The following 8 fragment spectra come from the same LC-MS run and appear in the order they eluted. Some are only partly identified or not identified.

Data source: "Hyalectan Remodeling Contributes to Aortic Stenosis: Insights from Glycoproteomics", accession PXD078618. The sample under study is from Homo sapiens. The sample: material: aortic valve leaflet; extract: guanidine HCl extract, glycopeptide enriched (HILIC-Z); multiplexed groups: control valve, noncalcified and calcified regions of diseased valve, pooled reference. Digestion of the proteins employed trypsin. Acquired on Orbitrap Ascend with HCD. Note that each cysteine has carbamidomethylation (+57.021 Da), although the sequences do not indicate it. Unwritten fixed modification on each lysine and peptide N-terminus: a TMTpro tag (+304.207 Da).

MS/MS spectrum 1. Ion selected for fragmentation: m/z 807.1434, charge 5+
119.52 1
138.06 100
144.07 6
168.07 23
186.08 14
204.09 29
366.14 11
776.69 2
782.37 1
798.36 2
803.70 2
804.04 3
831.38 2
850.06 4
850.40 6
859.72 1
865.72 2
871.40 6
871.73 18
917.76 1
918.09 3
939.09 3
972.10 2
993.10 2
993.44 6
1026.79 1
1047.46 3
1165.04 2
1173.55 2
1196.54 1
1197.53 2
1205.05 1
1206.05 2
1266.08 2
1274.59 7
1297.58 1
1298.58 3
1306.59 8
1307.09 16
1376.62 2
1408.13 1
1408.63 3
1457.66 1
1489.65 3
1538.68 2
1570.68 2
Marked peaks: no assignments
Hits: no peptide assigned

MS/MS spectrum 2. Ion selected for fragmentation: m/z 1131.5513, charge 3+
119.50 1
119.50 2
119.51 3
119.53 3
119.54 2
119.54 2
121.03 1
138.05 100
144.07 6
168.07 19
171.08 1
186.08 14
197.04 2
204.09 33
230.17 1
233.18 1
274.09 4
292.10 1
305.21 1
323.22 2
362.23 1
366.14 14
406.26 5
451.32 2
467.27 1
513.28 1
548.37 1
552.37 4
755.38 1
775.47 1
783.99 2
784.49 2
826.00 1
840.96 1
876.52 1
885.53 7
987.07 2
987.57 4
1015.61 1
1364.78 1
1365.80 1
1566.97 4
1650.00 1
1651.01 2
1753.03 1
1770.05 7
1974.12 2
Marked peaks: y1 451.32; y2 552.37; b1 406.26; b7 1015.61; HexNAc fragment 138.05; HexNAc fragment 144.07; HexNAc-2H2O 168.07; HexNAc-H2O 186.08; HexNAc 204.09; HexHexNAc 366.14; Y0²⁺ 783.99; Y1²⁺ 885.53; Y2²⁺ 987.07; Y0 1566.97; Y1 1770.05; tag ion 305.21; Y0²⁺ M+1 784.49; Y2²⁺ M+1 987.57
Hits:
1) TPLTANITK with an N-glycan of about 1826 Da, composition not settled: strong, 90%

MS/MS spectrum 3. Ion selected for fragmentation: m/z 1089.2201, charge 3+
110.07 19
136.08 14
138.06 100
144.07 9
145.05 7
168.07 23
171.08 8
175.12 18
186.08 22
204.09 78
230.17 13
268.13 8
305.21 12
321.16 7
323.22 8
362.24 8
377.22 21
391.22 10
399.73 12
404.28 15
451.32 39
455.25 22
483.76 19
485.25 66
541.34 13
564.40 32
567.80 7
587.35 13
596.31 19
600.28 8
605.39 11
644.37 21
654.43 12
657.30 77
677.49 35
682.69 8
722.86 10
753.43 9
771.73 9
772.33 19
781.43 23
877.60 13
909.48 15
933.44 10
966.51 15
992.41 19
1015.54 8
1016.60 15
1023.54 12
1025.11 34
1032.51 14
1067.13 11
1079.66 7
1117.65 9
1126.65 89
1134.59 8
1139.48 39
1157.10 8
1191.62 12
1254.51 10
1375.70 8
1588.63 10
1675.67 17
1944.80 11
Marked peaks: y1 451.32; y2 564.40; y3 677.49; y5 877.60; y7 1079.66; b1 404.28; b2 541.34; b3 654.43; HexNAc fragment 138.06; HexNAc fragment 144.07; HexNAc-2H2O 168.07; HexNAc-H2O 186.08; HexNAc 204.09; Y0²⁺ 1025.11; Y1²⁺ 1126.65; immonium H 110.07; tag ion 305.21
Hits:
1) VHIN(HexNAc2Hex5)TTSDSILLK: strong, 90%

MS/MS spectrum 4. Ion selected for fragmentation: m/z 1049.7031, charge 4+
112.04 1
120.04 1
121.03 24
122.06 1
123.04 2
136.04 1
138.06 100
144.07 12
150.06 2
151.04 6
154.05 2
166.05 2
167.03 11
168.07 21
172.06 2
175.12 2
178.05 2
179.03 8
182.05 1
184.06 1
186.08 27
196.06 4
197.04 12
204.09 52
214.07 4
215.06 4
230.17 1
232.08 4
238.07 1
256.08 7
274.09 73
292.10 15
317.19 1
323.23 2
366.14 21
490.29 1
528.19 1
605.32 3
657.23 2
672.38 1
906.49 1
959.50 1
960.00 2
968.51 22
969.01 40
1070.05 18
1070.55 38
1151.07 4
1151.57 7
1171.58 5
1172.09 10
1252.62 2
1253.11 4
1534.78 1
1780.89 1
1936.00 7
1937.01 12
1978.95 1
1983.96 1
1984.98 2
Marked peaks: y1 175.12; y3 317.19; y6 672.38; y9 959.50; b2 490.29; b3 605.32; b6 906.49; HexNAc fragment 138.06; HexNAc fragment 144.07; HexNAc-2H2O 168.07; HexNAc-H2O 186.08; HexNAc 204.09; NeuAc-H2O 274.09; NeuAc 292.10; HexHexNAc 366.14; Hex2HexNAc 528.19; HexHexNAcNeuAc 657.23; Y0²⁺ 968.51; Y1²⁺ 1070.05; Y0 1936.00; Y0²⁺ M+1 969.01; Y1²⁺ M+1 1070.55; Y0 M+1 1937.01
Hits:
1) GQDSTIAASEQQVAAR, carrying O-linked sugar of composition HexNAc3Hex3NeuAc4 (+2259.778 Da) at an undetermined site: strong, 90%

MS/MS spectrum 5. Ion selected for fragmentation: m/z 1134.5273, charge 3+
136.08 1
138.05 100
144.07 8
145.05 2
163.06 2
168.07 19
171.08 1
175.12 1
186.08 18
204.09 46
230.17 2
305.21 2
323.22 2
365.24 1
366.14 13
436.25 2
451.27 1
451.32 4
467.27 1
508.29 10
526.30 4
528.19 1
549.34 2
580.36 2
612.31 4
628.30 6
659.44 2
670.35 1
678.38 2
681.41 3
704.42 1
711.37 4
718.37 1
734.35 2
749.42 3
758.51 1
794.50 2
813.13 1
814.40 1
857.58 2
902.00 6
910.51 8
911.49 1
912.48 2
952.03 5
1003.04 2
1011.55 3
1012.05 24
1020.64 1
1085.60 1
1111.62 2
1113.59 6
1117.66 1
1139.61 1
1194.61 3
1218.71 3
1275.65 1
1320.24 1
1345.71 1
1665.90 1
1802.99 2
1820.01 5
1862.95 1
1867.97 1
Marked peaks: y1 451.32; y2 580.36; y3 681.41; y4 794.50; b1 436.25; b2 549.34; b3 678.38; b4 749.42; b5 912.48; b7 1139.61; HexNAc fragment 138.05; HexNAc fragment 144.07; HexNAc-2H2O 168.07; HexNAc-H2O 186.08; HexNAc 204.09; HexHexNAc 366.14; Hex2HexNAc 528.19; Y0²⁺ 910.51; Y1²⁺ 1012.05; Y2²⁺ 1113.59; Y3²⁺ 1194.61; Y4²⁺ 1275.65; Y0 1820.01; immonium Y 136.08; tag ion 305.21
Hits:
1) MLEAYN(HexNAc3Hex6)LTEK: strong, 90%

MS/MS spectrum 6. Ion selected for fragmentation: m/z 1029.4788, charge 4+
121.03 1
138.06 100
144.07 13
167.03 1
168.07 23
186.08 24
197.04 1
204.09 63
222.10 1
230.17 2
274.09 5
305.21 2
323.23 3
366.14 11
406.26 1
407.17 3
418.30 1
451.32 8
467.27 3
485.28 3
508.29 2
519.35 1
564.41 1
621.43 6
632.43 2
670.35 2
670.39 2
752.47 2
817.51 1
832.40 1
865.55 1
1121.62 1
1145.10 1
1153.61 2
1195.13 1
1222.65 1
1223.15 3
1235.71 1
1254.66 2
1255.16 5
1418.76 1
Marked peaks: no assignments
Hits: unassigned

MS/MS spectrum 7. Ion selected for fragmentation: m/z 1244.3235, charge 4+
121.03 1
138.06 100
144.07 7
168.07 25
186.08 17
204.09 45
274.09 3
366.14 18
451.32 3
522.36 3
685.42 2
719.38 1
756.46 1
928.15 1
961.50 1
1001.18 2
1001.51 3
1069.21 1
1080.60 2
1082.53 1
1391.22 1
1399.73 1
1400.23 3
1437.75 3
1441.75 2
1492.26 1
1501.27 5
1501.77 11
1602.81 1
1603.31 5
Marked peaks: y1 451.32; y2 522.36; y3 685.42; y4 756.46; b6 1080.60; b9 1437.75; b9²⁺ 719.38; HexNAc fragment 138.06; HexNAc fragment 144.07; HexNAc-2H2O 168.07; HexNAc-H2O 186.08; HexNAc 204.09; HexHexNAc 366.14; Y1³⁺ 1001.18; Y0²⁺ 1399.73; Y1²⁺ 1501.27; Y2²⁺ 1602.81; Y1³⁺ M+1 1001.51; Y0²⁺ M+1 1400.23; Y1²⁺ M+1 1501.77; Y2²⁺ M+1 1603.31
Hits:
1) YELRVDLEDFENNTAYAK carrying about 2175 Da of N-glycan of unsettled composition, taking the precursor as the M+1 isotope peak: strong, 90%

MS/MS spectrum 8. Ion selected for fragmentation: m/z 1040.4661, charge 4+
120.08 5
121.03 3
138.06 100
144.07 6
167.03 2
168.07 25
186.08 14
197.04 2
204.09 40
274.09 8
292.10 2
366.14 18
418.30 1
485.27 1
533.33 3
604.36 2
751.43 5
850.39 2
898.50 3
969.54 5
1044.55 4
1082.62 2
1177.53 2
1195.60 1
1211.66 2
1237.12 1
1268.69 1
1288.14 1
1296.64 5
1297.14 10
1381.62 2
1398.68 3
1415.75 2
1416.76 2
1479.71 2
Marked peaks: no assignments
Hits: no reliable match